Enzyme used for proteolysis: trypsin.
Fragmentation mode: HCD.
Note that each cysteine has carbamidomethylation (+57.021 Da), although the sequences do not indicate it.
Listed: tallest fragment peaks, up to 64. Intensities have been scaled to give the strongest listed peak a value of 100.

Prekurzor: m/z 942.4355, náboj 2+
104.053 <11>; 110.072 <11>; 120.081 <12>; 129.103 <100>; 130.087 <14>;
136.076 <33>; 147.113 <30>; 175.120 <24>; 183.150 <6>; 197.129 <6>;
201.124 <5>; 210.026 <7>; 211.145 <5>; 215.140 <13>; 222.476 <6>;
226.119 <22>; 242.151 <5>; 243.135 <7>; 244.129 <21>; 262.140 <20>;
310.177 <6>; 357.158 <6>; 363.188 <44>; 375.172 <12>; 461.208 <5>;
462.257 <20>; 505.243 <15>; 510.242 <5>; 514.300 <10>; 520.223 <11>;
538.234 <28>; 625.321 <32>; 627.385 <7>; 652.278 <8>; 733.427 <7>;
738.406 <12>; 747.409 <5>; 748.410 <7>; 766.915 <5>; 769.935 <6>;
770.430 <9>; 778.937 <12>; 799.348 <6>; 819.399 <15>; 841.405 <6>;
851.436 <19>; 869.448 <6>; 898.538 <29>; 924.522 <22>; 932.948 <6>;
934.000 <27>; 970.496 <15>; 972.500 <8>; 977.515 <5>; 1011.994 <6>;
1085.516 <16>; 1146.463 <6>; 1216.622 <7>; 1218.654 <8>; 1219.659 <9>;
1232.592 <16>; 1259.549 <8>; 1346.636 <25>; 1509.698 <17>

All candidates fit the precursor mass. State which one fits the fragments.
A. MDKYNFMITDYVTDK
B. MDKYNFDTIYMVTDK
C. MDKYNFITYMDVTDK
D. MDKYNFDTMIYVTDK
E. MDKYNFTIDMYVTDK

The answer is D. The matched b and y ions number 16 for A, 15 for B, 13 for C, 19 for D and 15 for E.

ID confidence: confident
Identified fragments:
147.113,y1
262.140,y2
363.188,y3
462.257,y4
625.321,y5
738.406,y6
869.448,y7
970.496,y8
1085.516,y9
1232.592,y10
1346.636,y11
1509.698,y12
819.399,y13++
375.172,b3
538.234,b4
652.278,b5
799.348,b6
1146.463,b9
1259.549,b10
129.103,y1-H2O
130.087,y1-NH3
244.129,y2-H2O
851.436,y7-H2O
357.158,b3-H2O
520.223,b4-H2O
510.242,a4
201.124,int. VT
461.208,int. DTMI
104.053,immonium M
120.081,immonium F
136.076,immonium Y